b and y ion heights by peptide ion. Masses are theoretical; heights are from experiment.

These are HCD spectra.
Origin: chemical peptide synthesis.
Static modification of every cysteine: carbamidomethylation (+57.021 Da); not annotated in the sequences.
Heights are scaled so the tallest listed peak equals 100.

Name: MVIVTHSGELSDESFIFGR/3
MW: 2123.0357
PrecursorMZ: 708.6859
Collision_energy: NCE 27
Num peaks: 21
231.116 73 b2
232.140 15 y2
344.200 11 b3
379.209 44 y3
477.739 11 b9(2+)
492.293 44 y4
635.311 8 b12(2+)
639.361 47 y5
726.393 58 y6
790.871 14 y14(2+)
841.394 12 y15(2+)
855.436 27 y7
890.929 27 y16(2+)
947.471 100 y17(2+)
954.471 32 b9
970.463 23 y8
997.005 14 y18(2+)
1057.495 27 y9
1067.555 23 b10
1269.614 8 b12
1443.675 9 y13

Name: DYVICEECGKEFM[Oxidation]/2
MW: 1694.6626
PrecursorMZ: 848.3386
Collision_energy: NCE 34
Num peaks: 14
166.053 26 y1
279.098 100 b2
313.122 12 y2
378.166 51 b3
491.250 4 b4
570.259 6 y4
627.281 12 y5
787.311 11 y6
916.354 7 y7
1045.396 6 y8
1205.427 8 y9
1254.513 3 b10
1318.511 4 y10
1383.556 2 b11

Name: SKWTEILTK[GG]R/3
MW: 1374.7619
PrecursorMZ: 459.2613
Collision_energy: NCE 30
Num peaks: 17
175.119 11 y1
216.134 13 b2
259.656 3 y3(2+)
316.198 10 y4(2+)
316.656 5 b5(2+)
373.198 2 b6(2+)
402.214 5 b3
417.257 16 y2
503.261 7 b4
518.305 100 y3
631.389 73 y4
632.304 33 b5
744.473 10 y5
745.388 30 b6
858.472 2 b7
873.515 6 y6
974.563 2 y7

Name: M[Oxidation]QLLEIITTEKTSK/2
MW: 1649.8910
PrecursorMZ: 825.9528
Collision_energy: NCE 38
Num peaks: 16
147.113 14 y1
234.145 12 y2
276.101 100 b2
335.193 20 y3
389.185 91 b3
463.287 29 y4
502.269 12 b4
592.330 12 y5
631.312 4 b5
693.378 12 y6
744.396 4 b6
794.425 28 y7
907.509 22 y8
1020.594 12 y9
1149.636 14 y10
1262.720 9 y11

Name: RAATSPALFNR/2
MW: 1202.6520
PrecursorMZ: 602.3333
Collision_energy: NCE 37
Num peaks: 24
175.119 81 y1
228.146 5 b2
289.162 11 y2
292.661 8 b6(2+)
299.183 5 b3
328.180 5 b7(2+)
359.206 4 y6(2+)
384.722 4 b8(2+)
400.230 5 b4
436.230 10 y3
458.256 1 b9(2+)
487.262 30 b5
549.314 8 y4
584.315 5 b6
620.352 5 y5
655.352 100 b7
717.404 50 y6
768.436 84 b8
804.436 30 y7
905.484 30 y8
915.505 27 b9
976.521 54 y9
1029.548 30 b10
1047.558 75 y10

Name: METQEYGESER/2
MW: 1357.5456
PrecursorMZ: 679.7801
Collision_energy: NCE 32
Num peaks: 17
175.119 13 y1
261.090 61 b2
304.162 4 y2
362.138 16 b3
370.664 2 y6(2+)
391.194 24 y3
490.197 15 b4
499.215 2 y8(2+)
520.236 8 y4
549.739 5 y9(2+)
577.258 76 y5
619.239 7 b5
740.321 100 y6
869.364 95 y7
997.422 37 y8
1098.470 71 y9
1227.512 12 y10

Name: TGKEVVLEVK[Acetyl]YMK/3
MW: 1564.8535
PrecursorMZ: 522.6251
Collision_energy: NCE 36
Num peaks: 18
147.113 40 y1
159.076 6 b2
258.145 7 b5(2+)
278.153 36 y2
287.171 17 b3
307.679 2 b6(2+)
355.699 3 y5(2+)
416.214 32 b4
441.217 64 y3
515.282 100 b5
611.322 82 y4
614.351 87 b6
710.391 69 y5
727.435 18 b7
839.433 70 y6
856.477 10 b8
952.517 27 y7
955.546 4 b9

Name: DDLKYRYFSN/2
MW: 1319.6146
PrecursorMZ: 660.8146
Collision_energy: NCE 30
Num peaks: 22
133.061 25 y1
220.093 30 y2
231.061 23 b2
344.145 8 b3
367.161 5 y3
396.206 5 b6(2+)
472.240 3 b4
477.738 3 b7(2+)
489.246 37 y7(2+)
545.788 75 y8(2+)
551.272 10 b8(2+)
594.788 17 b9(2+)
603.301 18 y9(2+)
635.304 8 b5
686.326 23 y5
791.405 10 b6
849.389 100 y6
954.468 7 b7
977.484 42 y7
1090.568 6 y8
1101.536 14 b8
1188.568 8 b9

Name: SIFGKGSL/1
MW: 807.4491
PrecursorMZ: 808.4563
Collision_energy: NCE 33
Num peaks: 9
201.123 88 b2
348.192 33 b3
404.250 96 y4
405.213 24 b4
461.272 98 y5
533.308 18 b5
590.330 77 b6
608.340 100 y6
677.362 38 b7